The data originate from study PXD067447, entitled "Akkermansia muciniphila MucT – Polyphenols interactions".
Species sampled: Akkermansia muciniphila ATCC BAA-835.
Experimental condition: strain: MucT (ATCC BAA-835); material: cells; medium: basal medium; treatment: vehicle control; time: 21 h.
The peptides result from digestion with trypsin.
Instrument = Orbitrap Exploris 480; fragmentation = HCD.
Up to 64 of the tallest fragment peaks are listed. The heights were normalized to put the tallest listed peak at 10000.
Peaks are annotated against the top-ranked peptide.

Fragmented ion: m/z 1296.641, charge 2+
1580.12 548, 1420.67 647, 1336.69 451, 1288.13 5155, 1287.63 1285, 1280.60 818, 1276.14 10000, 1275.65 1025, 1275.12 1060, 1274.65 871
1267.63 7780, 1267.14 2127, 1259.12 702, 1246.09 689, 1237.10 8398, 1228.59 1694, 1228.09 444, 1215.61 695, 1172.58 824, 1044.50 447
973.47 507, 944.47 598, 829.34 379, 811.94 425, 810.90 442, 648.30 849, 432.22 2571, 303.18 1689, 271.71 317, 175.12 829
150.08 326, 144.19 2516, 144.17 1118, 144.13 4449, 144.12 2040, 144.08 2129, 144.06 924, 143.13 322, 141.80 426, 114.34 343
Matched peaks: y1 +R = 175.12, y2 +Q = 303.18, y3 +E = 432.22, y5 +TD = 648.30, y8 +PVE = 973.47, y9 +A = 1044.50, y10 +K = 1172.58, y13²⁺ +RYE = 810.90, b12 = 1420.67, precursor-H2O²⁺ = 1287.63, precursor-NH3²⁺ = 1288.13
Peptide: MAVIAQTQERYEKAPVETDEQR (prob. 90%)
Chemical formula: C109H178N32O39S | Monoisotopic mass: 2591.2650 Da | Intensity explained: 22% | Protein: Tetratricopeptide TPR_2 repeat protein (Amuc_0544, B2UP12) | Protein's organism: Akkermansia muciniphila